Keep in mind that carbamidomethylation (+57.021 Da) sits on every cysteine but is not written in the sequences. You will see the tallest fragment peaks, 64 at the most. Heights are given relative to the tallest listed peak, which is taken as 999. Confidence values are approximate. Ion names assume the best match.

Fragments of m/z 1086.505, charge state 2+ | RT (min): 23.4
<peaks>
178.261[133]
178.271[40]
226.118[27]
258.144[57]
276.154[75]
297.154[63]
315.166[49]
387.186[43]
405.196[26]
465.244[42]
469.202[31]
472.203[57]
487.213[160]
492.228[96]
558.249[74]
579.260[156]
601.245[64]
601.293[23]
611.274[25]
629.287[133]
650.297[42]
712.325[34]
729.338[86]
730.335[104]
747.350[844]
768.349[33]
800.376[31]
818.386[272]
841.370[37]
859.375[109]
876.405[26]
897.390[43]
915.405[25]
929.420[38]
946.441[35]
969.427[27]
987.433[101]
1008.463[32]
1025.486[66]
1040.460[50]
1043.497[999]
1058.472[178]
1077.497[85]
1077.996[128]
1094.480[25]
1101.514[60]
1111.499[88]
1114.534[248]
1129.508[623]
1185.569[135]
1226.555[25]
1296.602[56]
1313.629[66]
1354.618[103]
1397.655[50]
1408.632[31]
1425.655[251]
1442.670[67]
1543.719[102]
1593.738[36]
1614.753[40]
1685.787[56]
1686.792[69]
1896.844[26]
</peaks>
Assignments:
226.12 int(PQ)
258.14 y(2)-H2O
276.15 y(2)
297.15 b(3)-H2O
315.17 b(3)
387.19 y(3)-H2O
405.20 y(3)
465.24 int(PQAPA)
469.20 b(5)-H2O
472.20 int(PASSE)
487.21 b(5)
492.23 y(4)
558.25 b(6)
579.26 y(5)
601.25 int(PASSEE)
601.29 a(7)
611.27 b(7)-H2O
629.29 b(7)
650.30 y(6)
712.33 b(8)-H2O
729.34 y(7)-H2O
730.34 b(8)
747.35 y(7)
800.38 y(8)-H2O
818.39 y(8)
841.37 b(9)-H2O
859.38 b(9)
929.42 y(19)^2
946.44 y(9)
969.43 b(10)-H2O
987.43 b(10)
1025.49 y(10)-H2O
1040.46 b(11)-H2O
1043.50 y(10)
1058.47 b(11)
1077.50 prec-H2O^2
1078.00 prec-NH3^2
1101.51 a(12)
1111.50 b(12)-H2O
1114.53 y(11)
1129.51 b(12)
1185.57 y(12)
1226.56 b(13)
1296.60 y(13)-NH3
1313.63 y(13)
1354.62 b(14)
1397.66 a(15)
1408.63 b(15)-NH3
1425.66 b(15)
1442.67 y(14)
1543.72 y(15)
1593.74 b(17)
1614.75 y(16)
1685.79 y(17)
1686.79 y(17)+i
1896.84 b(20)
Top hit: KGEGDAATEQAAPQAPASSEEK
Confidence in the match: 0.99
PTMs: none
Theoretical neutral mass: 2170.9978 Da
Matched intensity: 95%
Cleavages seen: 17 of 21
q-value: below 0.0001
Neutral mass: 2170.995 Da

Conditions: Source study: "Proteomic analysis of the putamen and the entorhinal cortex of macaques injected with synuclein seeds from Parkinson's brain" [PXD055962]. Conditions of this sample: organism: Papio (baboon). Cleaved with trypsin. The fragmentation method was HCD, and the measurements were made on Orbitrap Fusion Lumos.